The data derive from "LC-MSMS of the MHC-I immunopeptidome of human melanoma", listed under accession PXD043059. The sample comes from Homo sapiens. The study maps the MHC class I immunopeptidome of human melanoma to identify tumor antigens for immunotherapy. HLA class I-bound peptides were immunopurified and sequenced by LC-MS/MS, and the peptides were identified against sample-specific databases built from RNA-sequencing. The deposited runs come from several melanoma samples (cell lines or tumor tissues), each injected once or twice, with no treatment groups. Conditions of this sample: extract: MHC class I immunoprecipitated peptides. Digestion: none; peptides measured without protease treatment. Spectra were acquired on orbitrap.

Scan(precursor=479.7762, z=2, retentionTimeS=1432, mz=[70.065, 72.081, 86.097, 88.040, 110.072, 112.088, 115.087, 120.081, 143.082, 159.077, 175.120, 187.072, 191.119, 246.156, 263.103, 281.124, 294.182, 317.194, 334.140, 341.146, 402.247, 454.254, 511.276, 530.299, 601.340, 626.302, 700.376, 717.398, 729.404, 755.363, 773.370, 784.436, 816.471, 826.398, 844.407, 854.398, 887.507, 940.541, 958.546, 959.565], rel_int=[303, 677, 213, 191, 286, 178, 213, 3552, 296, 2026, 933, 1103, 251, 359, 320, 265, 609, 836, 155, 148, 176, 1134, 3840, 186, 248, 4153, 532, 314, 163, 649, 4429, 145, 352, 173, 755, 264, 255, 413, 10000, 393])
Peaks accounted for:
958.55  precursor
175.12  y1
72.08  imm(V)
700.38  y5-17
816.47  y6
717.40  y5
143.08  b2
887.51  y7
115.09  a2
112.09  imm(R-17)
784.44  b7
Sequence: AAVEEKRR (75%); or other (25%)
Neutral mass: 957.538 Da
Likely also present: DAFDGHAAR (2+), giving b2 187.07, y2 246.16, y3 317.19, b3 334.14, y4 454.25, y5 511.28, y6 626.30, y7 773.37, y8 844.41